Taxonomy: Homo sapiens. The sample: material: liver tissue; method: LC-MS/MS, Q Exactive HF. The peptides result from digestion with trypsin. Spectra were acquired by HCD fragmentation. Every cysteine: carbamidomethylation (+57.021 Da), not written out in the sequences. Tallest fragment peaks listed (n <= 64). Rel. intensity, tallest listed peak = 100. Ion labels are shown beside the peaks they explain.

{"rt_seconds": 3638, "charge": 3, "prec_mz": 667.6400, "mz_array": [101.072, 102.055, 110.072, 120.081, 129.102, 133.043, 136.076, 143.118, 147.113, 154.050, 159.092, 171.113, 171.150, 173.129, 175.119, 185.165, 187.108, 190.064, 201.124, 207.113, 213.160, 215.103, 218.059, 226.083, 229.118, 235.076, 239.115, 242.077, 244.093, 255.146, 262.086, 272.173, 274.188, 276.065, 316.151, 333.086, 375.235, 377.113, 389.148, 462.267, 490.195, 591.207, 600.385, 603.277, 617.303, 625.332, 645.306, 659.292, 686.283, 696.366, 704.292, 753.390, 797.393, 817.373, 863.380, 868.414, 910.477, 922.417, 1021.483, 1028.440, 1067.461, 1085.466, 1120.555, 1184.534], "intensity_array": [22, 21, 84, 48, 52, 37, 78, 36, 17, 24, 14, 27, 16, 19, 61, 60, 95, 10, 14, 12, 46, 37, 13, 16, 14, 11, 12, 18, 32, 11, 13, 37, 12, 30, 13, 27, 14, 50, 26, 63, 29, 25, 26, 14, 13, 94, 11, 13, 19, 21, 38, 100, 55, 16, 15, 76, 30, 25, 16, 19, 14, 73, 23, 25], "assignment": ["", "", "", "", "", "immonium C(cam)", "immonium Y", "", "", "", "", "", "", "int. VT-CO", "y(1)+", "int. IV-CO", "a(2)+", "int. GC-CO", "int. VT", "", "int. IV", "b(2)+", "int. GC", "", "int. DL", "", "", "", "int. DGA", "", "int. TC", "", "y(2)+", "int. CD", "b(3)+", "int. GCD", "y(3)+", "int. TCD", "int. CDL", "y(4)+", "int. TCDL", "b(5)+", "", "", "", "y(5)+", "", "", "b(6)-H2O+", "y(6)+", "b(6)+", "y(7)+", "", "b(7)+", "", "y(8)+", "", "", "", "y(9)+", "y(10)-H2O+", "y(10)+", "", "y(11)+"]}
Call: DVTCDLIVGCDGAYSTVR
Confidence: confident
Lower-ranked matches: none
Modifications: only the fixed ones | Calculated monoisotopic mass: 1999.8979 Da | Mass error: +0.1 ppm | Source protein: Kynurenine 3-monooxygenase (KMO, O15229) | Measured neutral mass: 1999.898 Da